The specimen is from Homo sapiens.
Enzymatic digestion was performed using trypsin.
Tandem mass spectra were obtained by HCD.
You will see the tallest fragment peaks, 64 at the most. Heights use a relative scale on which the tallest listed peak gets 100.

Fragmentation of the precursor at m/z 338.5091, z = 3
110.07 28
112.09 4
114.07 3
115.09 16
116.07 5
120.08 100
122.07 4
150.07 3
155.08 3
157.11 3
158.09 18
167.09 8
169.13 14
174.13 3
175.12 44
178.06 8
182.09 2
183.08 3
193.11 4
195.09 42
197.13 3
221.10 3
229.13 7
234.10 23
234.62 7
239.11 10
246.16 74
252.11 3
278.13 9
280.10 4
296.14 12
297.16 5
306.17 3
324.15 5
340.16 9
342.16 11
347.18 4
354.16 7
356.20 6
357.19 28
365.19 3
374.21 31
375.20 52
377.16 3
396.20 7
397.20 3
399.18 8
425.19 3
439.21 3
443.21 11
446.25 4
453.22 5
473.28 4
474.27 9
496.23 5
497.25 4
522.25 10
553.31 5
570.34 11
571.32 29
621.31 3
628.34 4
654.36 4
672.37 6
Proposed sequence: FGHTPVQ(+0.98)AR
Reliability: 99%
Chemical formula: C45H68N14O13 | Precursor error: -3.5 ppm | Explained intensity: 71% | Bond coverage: 6 of 8 | Source protein: Pantetheine hydrolase VNN2 (VNN2, O95498) | Position in protein: 116-124 | Taxon: Homo sapiens | Observed mass: 1012.505 Da | Residues the ladder does not order: F1-H3
Labelled peaks:
110.07 28 immonium H
112.09 4 immonium R-NH3
114.07 3 unassigned
115.09 16 unassigned
116.07 5 unassigned
120.08 100 immonium F
122.07 4 unassigned
150.07 3 unassigned
155.08 3 unassigned
157.11 3 y1-H2O
158.09 18 y1-NH3
167.09 8 internal GH-CO
169.13 14 internal PV-CO
174.13 3 unassigned
175.12 44 y1
178.06 8 unassigned
182.09 2 unassigned
183.08 3 unassigned
193.11 4 unassigned
195.09 42 internal GH
197.13 3 internal PV
221.10 3 internal HT-H2O
229.13 7 y2-NH3
234.10 23 unassigned
234.62 7 unassigned
239.11 10 internal HT
246.16 74 y2
252.11 3 unassigned
278.13 9 internal GHT-H2O
280.10 4 unassigned
296.14 12 internal GHT
297.16 5 unassigned
306.17 3 unassigned
324.15 5 b3-H2O
340.16 9 unassigned
342.16 11 b3
347.18 4 unassigned
354.16 7 unassigned
356.20 6 unassigned
357.19 28 y3-H2O
365.19 3 unassigned
374.21 31 unassigned
375.20 52 y3
377.16 3 unassigned
396.20 7 unassigned
397.20 3 unassigned
399.18 8 unassigned
425.19 3 b4-H2O
439.21 3 unassigned
443.21 11 b4
446.25 4 unassigned
453.22 5 unassigned
473.28 4 unassigned
474.27 9 y4
496.23 5 unassigned
497.25 4 unassigned
522.25 10 b5-H2O
553.31 5 unassigned
570.34 11 unassigned
571.32 29 y5
621.31 3 b6-H2O
628.34 4 unassigned
654.36 4 y6-H2O
672.37 6 y6